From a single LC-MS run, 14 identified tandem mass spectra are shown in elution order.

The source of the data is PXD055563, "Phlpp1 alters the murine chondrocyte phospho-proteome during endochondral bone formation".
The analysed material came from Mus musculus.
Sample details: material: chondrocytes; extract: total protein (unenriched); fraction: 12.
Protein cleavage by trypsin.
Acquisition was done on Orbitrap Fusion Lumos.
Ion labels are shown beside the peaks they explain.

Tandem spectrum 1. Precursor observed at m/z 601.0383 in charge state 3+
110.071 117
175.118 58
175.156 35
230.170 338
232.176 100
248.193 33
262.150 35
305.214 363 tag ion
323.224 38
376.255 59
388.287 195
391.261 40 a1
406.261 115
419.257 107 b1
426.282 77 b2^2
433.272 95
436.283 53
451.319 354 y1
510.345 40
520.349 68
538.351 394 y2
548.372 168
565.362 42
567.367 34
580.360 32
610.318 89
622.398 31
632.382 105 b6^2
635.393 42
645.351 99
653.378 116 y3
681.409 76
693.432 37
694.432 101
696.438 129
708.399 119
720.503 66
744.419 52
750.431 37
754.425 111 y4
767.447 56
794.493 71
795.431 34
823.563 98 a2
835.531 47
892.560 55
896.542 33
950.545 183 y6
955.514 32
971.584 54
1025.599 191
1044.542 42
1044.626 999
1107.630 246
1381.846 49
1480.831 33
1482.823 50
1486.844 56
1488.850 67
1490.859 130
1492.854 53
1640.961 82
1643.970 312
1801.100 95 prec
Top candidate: (tmtpro)-NK(tmtpro)PVTN(deam)SK(tmtpro) (confident)
Share of listed intensity explained: 28%

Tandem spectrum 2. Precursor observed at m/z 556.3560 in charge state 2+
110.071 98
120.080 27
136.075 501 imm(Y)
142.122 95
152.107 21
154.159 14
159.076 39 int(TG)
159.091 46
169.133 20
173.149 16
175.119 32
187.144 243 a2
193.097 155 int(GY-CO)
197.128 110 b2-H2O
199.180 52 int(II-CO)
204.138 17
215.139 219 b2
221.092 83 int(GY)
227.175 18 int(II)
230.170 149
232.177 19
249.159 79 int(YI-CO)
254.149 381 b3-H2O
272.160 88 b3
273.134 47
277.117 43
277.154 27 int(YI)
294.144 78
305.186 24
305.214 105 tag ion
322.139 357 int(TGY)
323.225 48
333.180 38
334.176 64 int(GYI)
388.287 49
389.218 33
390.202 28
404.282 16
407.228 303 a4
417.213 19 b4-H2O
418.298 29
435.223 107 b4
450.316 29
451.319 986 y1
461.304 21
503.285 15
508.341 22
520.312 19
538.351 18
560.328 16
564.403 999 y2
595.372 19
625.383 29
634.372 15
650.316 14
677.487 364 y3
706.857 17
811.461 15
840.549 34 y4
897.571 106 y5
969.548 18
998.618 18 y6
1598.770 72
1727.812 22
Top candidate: ITGYIIK(tmtpro) (confident)
Share of listed intensity explained: 80%

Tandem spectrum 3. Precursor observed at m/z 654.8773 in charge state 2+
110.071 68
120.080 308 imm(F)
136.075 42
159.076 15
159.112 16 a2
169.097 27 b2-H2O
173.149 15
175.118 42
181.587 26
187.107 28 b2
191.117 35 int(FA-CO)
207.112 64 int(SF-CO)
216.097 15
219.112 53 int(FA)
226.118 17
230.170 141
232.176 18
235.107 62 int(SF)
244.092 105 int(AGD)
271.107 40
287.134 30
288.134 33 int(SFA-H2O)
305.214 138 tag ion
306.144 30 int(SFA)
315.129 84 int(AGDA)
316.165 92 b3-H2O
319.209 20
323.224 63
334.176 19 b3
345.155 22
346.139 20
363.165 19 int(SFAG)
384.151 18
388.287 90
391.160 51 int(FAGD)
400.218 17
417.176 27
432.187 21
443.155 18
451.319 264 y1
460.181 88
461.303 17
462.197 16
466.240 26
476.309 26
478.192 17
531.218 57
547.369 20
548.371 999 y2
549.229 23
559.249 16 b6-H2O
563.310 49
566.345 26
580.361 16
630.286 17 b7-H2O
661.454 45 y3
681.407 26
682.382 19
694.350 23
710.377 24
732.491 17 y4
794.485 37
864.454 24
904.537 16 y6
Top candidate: VSFAGDAIPK(tmtpro) (confident)
Share of listed intensity explained: 66%

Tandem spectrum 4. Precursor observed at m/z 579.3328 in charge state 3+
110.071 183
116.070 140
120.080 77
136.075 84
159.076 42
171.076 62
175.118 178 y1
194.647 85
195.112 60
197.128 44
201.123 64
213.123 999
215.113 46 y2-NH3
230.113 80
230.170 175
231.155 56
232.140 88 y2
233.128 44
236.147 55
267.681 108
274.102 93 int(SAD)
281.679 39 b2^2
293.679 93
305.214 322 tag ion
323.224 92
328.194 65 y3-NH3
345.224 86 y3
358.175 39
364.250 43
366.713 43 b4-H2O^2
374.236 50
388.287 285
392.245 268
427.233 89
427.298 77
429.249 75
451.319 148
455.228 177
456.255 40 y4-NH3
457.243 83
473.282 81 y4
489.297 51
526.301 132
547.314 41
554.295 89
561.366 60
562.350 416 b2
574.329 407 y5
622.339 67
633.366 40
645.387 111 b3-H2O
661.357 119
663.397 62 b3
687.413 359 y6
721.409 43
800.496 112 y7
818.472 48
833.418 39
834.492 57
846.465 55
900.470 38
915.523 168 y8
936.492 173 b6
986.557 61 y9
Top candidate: K(tmtpro)ETSADILTQIGR (probable)
Share of listed intensity explained: 38%

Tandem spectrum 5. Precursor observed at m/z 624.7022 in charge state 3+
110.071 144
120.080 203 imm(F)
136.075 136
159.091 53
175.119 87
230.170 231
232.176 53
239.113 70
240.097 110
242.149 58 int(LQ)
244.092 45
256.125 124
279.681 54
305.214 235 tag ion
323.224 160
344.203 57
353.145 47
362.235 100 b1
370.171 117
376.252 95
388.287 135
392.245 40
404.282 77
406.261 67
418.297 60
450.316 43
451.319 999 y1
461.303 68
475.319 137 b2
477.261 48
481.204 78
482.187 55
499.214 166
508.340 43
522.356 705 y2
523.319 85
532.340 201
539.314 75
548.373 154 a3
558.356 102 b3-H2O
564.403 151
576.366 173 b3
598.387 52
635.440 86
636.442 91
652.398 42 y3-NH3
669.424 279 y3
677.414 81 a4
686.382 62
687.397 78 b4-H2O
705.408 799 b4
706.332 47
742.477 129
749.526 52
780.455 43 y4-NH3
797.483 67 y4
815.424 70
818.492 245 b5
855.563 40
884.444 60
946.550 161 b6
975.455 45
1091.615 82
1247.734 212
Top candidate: (tmtpro)-GLTELQQQFAK(tmtpro) selected as M+1 (confident)
Share of listed intensity explained: 54%

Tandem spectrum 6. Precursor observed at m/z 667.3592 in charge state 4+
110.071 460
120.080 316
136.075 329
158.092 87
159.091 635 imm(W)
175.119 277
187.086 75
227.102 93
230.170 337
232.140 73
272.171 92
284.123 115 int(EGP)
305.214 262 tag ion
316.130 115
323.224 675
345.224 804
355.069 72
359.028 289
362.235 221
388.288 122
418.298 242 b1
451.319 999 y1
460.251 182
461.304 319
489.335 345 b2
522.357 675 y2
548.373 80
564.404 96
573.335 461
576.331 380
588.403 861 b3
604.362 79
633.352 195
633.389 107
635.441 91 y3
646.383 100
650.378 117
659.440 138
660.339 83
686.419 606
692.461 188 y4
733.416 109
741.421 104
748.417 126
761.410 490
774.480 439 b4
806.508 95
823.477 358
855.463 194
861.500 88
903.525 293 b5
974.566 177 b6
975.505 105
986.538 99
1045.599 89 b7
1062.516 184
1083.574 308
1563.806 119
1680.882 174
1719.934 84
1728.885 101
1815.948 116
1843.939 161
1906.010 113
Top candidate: (tmtpro)-LAVWEAAQNGTDEGPEGLAK(tmtpro) selected as M+2 (probable) / (tmtpro)-LAVWEAAQN(deam)GTDEGPEGLAK(tmtpro) selected as M+1 (unlikely)
A deamidated peptide is hard to tell from a heavier isotope of the unmodified one.
Share of listed intensity explained: 34%

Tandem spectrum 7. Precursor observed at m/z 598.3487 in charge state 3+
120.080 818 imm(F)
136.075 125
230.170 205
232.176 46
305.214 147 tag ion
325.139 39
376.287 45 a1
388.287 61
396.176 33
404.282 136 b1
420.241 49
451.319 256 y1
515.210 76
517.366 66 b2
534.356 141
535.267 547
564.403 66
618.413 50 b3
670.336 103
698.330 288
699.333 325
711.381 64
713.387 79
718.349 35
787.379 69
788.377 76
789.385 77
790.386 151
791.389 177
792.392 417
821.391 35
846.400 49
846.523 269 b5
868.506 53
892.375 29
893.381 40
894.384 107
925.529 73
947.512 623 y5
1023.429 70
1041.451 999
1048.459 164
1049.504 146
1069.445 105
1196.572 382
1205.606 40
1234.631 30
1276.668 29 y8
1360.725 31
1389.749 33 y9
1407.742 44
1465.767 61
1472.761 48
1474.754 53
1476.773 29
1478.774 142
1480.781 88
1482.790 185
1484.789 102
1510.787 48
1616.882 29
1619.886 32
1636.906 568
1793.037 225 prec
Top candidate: (tmtpro)-VLTIDPTEFK(tmtpro) with a sodium ion in place of a proton (+21.982 Da) (unlocalised) (probable)

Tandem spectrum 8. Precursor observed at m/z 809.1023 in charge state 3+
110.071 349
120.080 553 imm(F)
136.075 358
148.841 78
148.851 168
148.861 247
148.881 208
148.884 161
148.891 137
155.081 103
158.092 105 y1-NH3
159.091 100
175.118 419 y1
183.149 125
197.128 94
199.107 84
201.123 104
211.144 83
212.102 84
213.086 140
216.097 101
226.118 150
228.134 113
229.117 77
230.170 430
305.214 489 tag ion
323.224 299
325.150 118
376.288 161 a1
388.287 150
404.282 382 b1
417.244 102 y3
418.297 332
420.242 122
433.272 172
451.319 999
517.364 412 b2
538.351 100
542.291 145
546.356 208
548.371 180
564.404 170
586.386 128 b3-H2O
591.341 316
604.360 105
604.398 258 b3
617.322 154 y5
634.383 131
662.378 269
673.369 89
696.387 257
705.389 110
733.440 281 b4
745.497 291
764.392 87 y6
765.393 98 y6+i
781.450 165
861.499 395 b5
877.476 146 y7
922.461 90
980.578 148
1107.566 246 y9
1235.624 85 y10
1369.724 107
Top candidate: (tmtpro)-VLSEQLSQQTELFAEIER selected as M+1 (confident)
Share of listed intensity explained: 34%

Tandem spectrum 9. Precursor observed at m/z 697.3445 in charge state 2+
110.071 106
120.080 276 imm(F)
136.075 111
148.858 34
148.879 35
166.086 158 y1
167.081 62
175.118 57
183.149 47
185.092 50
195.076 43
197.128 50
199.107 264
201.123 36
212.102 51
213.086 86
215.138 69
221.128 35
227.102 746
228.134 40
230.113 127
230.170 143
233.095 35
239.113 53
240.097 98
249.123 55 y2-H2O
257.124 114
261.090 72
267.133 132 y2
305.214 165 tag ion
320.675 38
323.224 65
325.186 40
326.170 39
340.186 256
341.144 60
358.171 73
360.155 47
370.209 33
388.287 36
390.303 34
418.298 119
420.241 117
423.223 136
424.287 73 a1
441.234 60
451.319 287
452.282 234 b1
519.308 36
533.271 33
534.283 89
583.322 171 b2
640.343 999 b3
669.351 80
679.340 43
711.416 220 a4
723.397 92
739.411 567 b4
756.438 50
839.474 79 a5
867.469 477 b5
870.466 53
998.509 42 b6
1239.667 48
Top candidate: (tmtpro)-FMGVQMETF (confident)
Share of listed intensity explained: 45%

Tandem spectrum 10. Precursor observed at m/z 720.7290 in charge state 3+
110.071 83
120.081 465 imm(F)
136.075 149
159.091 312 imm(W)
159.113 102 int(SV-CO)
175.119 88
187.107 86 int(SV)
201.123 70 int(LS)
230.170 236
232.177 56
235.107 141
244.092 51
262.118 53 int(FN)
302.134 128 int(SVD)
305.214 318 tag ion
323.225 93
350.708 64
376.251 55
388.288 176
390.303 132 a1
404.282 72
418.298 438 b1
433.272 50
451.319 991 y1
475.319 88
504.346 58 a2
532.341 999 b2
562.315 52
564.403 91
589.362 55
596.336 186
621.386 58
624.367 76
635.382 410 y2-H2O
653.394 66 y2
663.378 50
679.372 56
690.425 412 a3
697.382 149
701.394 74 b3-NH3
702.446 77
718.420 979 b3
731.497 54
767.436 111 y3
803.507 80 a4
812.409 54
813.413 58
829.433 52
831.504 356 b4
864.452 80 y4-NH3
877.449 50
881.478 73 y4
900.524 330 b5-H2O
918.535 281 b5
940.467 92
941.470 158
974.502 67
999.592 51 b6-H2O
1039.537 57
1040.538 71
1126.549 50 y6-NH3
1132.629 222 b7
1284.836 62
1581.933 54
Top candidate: (tmtpro)-LNWLSVDFNNW(ox)K(tmtpro) (probable)
Share of listed intensity explained: 72%

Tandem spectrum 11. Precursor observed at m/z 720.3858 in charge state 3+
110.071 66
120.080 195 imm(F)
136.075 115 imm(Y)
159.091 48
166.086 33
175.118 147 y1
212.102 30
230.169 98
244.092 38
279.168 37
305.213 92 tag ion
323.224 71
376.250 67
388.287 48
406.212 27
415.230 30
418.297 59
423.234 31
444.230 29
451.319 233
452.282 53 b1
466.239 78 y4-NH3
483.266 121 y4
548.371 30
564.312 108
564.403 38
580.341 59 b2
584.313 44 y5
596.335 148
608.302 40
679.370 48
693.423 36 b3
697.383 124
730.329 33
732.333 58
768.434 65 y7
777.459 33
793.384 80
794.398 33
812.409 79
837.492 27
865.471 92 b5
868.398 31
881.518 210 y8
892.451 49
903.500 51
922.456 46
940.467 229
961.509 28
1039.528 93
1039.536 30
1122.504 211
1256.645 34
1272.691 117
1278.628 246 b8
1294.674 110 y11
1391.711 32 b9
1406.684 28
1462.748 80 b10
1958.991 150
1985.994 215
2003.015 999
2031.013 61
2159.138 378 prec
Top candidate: (tmtpro)-FQIGDYLDIAITPPNR with a sodium ion in place of a proton (+21.982 Da) (unlocalised) (probable)

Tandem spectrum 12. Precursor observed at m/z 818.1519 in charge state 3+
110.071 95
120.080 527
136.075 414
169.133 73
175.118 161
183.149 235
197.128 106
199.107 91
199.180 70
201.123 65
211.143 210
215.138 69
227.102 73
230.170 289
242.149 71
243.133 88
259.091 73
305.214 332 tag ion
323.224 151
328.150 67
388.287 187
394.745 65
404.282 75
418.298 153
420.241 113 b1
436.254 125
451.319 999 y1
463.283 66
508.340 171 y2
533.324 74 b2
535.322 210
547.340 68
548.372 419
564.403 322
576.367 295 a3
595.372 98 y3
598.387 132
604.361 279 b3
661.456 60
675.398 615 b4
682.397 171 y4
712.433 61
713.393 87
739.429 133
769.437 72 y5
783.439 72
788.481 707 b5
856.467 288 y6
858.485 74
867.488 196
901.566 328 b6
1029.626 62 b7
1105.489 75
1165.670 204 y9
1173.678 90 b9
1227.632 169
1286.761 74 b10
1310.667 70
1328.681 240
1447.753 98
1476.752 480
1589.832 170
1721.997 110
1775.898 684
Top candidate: (tmtpro)-DLAALLQSGLPLVSSSSGK(tmtpro) selected as M+1 (confident)
Share of listed intensity explained: 40%

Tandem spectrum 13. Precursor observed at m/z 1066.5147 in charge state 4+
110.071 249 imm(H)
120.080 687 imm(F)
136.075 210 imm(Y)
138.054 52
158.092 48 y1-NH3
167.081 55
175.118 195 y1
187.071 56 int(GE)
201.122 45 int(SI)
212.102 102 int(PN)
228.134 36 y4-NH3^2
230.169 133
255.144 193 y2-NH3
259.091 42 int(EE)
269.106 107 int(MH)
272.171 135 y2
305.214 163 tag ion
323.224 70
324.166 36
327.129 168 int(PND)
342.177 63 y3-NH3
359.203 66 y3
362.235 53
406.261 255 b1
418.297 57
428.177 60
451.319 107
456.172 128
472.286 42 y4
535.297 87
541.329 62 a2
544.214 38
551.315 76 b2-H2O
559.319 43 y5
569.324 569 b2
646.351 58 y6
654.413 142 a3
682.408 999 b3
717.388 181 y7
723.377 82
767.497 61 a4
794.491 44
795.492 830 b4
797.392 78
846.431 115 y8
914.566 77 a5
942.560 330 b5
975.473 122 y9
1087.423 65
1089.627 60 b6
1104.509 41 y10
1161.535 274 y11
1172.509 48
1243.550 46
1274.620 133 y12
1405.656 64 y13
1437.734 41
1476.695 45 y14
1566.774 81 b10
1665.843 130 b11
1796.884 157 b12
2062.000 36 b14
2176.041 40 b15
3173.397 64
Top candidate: (tmtpro)-TYLLFFPNDEVMHQNLAYYTAMLGEEEASSISPR plus a sodium ion in place of a proton (+21.982 Da), site not determined (probable)

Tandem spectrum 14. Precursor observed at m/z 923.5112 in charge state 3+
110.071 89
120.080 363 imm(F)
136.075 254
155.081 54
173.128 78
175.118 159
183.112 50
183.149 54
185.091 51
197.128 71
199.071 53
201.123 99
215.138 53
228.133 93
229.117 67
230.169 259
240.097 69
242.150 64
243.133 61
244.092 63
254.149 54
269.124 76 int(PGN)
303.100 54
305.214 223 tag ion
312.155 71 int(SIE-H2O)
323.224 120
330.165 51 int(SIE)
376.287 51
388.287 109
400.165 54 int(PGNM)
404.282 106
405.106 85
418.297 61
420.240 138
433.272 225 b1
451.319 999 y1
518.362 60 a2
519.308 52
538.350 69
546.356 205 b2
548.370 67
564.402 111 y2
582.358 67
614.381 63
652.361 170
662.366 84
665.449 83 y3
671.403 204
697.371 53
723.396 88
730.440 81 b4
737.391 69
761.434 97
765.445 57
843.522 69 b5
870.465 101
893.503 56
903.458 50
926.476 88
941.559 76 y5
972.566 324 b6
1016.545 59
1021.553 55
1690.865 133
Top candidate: (tmtpro)-QLPSIEPGNMLQDVFETLK(tmtpro) selected as M+1 (confident)
Share of listed intensity explained: 42%